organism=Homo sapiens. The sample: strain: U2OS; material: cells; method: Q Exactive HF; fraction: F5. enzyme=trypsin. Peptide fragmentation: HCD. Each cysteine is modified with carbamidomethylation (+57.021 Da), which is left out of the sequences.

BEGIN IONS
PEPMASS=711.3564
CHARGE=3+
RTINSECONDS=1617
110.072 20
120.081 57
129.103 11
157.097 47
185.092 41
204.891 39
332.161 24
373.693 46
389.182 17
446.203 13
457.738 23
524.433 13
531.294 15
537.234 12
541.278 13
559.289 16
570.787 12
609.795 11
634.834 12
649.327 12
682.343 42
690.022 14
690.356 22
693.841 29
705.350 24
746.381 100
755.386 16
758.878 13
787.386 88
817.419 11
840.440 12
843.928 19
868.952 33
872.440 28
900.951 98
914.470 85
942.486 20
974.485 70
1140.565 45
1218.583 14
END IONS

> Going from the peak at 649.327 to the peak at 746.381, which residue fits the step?
The spacing of 97.054 matches proline (P), whose residue mass is 97.053.

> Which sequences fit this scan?
SPFGGLGTM(ox)KPEPAPTSAGASR, probability 0.99

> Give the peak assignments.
{"120.081": "imm(F)", "157.097": "a2", "185.092": "b2", "332.161": "b3", "373.693": "y8++", "389.182": "b4", "446.203": "b5", "457.738": "y10++", "531.294": "a6", "541.278": "b6-H2O", "559.289": "b6", "570.787": "y12++", "609.795": "b12++", "634.834": "y13++", "649.327": "y7", "682.343": "y21+++", "690.022": "prec-CH4SO+++", "690.356": "prec-CH4SO+++ iso1", "693.841": "b14++", "705.350": "prec-H2O+++", "746.381": "y8", "755.386": "y16-CH4SO++", "758.878": "y15++", "787.386": "y16++", "817.419": "y9", "840.440": "y18-CH4SO++", "843.928": "y17++", "868.952": "y19-CH4SO++", "872.440": "y18++", "900.951": "y19++", "914.470": "y10", "942.486": "y20-CH4SO++", "974.485": "y20++", "1140.565": "y12", "1218.583": "b12"}